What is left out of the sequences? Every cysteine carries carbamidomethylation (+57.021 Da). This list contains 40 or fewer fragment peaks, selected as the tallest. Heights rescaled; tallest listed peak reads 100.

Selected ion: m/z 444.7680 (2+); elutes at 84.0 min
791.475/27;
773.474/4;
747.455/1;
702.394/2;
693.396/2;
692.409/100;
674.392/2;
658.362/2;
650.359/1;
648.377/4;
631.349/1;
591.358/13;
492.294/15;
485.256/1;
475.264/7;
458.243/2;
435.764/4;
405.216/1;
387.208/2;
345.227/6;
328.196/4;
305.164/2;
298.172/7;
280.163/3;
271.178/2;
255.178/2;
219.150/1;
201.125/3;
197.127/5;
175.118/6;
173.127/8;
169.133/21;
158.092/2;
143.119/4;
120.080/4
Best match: PVTVFGIR (confident, 99%)
Chemical formula: C42H69N11O10
Calculated mass: 887.5229 Da
Precursor error: -1.6 ppm
Matched intensity: 85%
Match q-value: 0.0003
Observed mass: 887.521 Da
Order taken from the database: G6-I7
Ion assignments: 175.118 is y1; 345.227 is y3; 492.294 is y4; 591.358 is y5; 692.409 is y6; 791.475 is y7; 197.127 is b2; 298.172 is b3; 158.092 is y1-NH3; 271.178 is y2-NH3; 328.196 is y3-NH3; 475.264 is y4-NH3; 674.392 is y6-H2O; 773.474 is y7-H2O; 280.163 is b3-H2O; 169.133 is a2; 435.764 is precursor-H2O++; 120.080 is imm F

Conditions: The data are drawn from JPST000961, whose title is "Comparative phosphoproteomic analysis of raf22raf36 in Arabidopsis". Material from Arabidopsis thaliana was analysed. Phosphopeptide-enriched protein digests from Arabidopsis plants analysed by LC-MS/MS on a TripleTOF 5600. Proteins were proteolysed with trypsin. The mass spectrometer used for acquisition was TripleTOF 5600.